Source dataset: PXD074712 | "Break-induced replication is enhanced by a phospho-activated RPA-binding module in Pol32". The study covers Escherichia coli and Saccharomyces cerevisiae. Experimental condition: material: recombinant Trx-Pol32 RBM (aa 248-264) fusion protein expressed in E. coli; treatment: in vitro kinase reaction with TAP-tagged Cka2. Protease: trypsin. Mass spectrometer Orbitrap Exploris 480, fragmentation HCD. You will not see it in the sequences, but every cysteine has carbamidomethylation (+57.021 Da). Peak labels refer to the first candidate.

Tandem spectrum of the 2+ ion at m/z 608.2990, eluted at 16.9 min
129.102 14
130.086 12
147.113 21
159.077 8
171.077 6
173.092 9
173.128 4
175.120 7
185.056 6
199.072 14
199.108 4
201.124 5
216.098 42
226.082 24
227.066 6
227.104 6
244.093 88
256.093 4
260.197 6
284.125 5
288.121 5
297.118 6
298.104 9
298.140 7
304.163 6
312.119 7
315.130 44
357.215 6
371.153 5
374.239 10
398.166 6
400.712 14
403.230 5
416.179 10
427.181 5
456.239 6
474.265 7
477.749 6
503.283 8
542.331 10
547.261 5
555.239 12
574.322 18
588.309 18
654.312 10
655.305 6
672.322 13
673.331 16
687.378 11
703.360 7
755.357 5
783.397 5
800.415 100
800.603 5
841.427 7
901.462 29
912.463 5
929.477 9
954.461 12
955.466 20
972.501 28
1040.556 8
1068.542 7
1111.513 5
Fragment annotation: 800.415 [y7], 244.093 [b2], 315.130 [b3], 216.098 [a2], 901.462 [y8], 972.501 [y9], 226.082 [b2-18], 147.113 [y1], 955.466 [y9-17], 574.322 [y5], 400.712 [y7^2], 129.102 [y1-18], 555.239 [internal-PEAEQ], 130.086 [y1-17], 416.179 [b4], 374.239 [y3], 654.312 [internal-PEAEQV], 298.104 [b3-17], 173.092 [internal-AT], 503.283 [y4], 298.140 [internal-PEA], 703.360 [y6], 398.166 [b4-18], 227.104 [internal-PE], 357.215 [y3-17], 227.066 [b2-17], 477.749 [y9-18^2], 297.118 [b3-18], 427.181 [internal-PEAE], 199.108 [internal-TP]
Putative peptide: NEATPEAEQVK
Chance of being right: 99%
Molecular formula: C50H82N14O21 | Explained intensity: 70% | Protein: Protein ZEO1 (ZEO1, Q08245) | Position in protein: 46-56 | Taxon: Saccharomyces cerevisiae | Precursor neutral mass: 1214.583 Da | Order not shown by the fragments: N1-E2, Q9-V10